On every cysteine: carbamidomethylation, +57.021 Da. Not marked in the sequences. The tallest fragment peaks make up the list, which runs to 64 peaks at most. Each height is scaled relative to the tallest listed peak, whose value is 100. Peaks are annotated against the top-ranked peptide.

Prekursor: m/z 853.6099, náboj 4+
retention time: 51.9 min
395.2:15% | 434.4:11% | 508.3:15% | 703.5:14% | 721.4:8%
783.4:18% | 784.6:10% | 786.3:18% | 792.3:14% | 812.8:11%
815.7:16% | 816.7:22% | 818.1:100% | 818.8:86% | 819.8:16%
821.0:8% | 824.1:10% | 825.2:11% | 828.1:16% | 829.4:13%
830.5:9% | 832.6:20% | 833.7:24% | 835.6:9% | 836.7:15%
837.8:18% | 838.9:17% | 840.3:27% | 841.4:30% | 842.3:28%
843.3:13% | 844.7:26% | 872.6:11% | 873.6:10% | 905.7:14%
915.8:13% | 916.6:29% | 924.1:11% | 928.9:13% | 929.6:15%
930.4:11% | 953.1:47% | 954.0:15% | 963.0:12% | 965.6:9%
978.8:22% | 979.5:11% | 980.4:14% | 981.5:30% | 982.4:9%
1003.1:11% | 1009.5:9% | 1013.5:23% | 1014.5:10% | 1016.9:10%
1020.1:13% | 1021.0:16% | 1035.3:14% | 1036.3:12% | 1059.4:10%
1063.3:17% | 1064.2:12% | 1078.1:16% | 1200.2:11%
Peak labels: 395.2 (y3) | 508.3 (y4 or b5) | 721.4 (y7) | 783.4 (y15 2+) | 792.3 (y8) | 905.7 (y17 2+) | 924.1 (b16 2+) | 963.0 (y18 2+) | 1013.5 (b9) | 1014.5 (b9 isotope) | 1016.9 (b18 2+) | 1078.1 (y20 2+) | 1200.2 (y22 2+)
Plausible peptides:
  EPPLADNLYDEDDDDEGEEEEEAAAAAIGYR | probable
PTMs: none
Precursor neutral mass: 3410.410 Da
Residues the ladder does not order: E1-Y9, D10-E11, D15-E16, G17-E18, E19-A23, A25-I28, G29-R31

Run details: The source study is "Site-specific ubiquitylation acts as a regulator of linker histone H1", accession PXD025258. Recorded for this sample: method: intact protein mass, micrOTOF II ESI-TOF. Protease: trypsin. For these spectra the fragmentation method was CID. Fragments were measured at unit resolution, so match them within 0.5 m/z.